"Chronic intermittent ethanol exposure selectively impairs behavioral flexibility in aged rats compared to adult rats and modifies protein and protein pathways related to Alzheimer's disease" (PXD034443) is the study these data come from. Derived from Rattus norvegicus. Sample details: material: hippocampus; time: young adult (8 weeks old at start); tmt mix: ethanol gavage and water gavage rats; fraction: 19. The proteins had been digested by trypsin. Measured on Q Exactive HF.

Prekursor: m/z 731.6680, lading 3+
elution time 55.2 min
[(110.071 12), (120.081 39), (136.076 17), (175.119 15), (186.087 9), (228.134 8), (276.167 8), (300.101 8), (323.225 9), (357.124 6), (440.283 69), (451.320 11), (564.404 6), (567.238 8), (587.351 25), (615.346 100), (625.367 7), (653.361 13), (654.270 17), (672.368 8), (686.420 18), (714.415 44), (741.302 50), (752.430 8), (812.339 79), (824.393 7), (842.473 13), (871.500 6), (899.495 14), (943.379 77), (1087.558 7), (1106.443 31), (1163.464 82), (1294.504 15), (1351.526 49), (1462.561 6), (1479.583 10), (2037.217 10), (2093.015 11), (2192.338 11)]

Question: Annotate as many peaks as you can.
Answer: {"y1 +R": 175.12, "y2 +T": 276.17, "y4 +C(cam)M": 567.24, "y5 +S": 654.27, "y6 +S": 741.30, "y7 +A": 812.34, "y8 +M": 943.38, "y9 +Y": 1106.44, "y10 +G": 1163.46, "y11 +M": 1294.50, "y12 +G": 1351.53, "y13 +Q": 1479.58, "b2 +(tmtpro)-YF": 615.35, "b3 +V": 714.42, "b4 +Q": 842.47, "b5 +G": 899.50, "b7 +MG": 1087.56, "y13-NH3": 1462.56, "a1": 440.28, "a2": 587.35, "a3": 686.42, "a5": 871.50, "int(QG)": 186.09, "int(VQ)": 228.13, "F immonium": 120.08, "Y immonium": 136.08}

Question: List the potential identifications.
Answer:
* (tmtpro)-YFVQGMGYMASSC(cam)MTR 99%

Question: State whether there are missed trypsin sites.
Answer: No site was missed.

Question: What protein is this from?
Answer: Protein NDRG2 (Ndrg2, Q8VBU2), residues 309 to 324.

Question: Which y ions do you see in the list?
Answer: y1, y2, y4, y5, y6, y7, y8, y9, y10, y11, y12 and y13.